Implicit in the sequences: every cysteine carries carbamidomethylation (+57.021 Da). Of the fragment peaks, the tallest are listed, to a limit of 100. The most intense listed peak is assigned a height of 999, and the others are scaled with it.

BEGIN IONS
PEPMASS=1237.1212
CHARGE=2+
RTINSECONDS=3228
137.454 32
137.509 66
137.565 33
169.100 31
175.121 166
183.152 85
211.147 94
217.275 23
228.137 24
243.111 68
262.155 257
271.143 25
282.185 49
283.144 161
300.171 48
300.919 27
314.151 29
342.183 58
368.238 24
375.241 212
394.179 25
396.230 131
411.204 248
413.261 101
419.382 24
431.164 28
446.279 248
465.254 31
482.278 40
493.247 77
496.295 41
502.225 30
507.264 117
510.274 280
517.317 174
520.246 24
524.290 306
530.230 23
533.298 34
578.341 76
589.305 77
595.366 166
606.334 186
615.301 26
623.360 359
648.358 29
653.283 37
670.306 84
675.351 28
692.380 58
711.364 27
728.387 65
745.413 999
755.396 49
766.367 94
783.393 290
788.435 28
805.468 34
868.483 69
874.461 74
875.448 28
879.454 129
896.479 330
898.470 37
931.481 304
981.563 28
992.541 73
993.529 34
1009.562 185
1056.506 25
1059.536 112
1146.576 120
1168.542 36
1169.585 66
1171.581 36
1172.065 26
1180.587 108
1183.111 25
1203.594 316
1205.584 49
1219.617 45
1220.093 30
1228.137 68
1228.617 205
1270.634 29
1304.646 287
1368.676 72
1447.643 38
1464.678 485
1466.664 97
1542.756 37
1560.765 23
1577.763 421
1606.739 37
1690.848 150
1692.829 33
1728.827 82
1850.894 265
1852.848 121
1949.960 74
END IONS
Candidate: LPANQVCILCTGSQGEPMAALSR (confidence 0.99)
Chemical formula: C102H173N31O34S3 | Protein: Ribonuclease J (rnjA, A0A1D2KE14) | Protein positions: 288-310 | Taxon: Brochothrix thermosphacta | Stretches of unproven order: none
Assignments:
175.121 y1 +R
262.155 y2 +S
375.241 y3 +L
446.279 y4 +A
517.317 y5 +A
648.358 y6 +M
745.413 y7 +P
874.461 y8 +E
931.481 y9 +G
1059.536 y10 +Q
1146.576 y11 +S
1203.594 y12 +G
1304.646 y13 +T
1464.678 y14 +C
1577.763 y15 +L
1690.848 y16 +I
1850.894 y17 +C
1949.960 y18 +V
1180.587 y22++
211.147 b2 +LP
282.185 b3 +A
396.230 b4 +N
524.290 b5 +Q
623.360 b6 +V
783.393 b7 +C
896.479 b8 +I
1009.562 b9 +L
1542.756 b14
1728.827 b16 +GE
728.387 y7-NH3
1447.643 y14-NH3
1171.581 y22-H2O++
1172.065 y22-NH3++
507.264 b5-NH3
606.334 b6-NH3
766.367 b7-NH3
879.454 b8-NH3
992.541 b9-NH3
183.152 a2
496.295 a5
595.366 a6
755.396 a7
868.483 a8
981.563 a9
1228.617 p-NH3++
169.100 int PA
228.137 int QV
243.111 int NQ
283.144 int PAN
314.151 int ANQ
342.183 int NQV
411.204 int PANQ
510.274 int PANQV
670.306 int PANQVC

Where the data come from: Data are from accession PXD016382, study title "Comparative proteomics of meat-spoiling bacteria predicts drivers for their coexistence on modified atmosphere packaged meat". Sample conditions: material: bacterial cells; medium: meat simulation medium; time: exponential growth phase. Digest: trypsin. The instrument in this experiment was Q Exactive HF-X; ions were fragmented by HCD.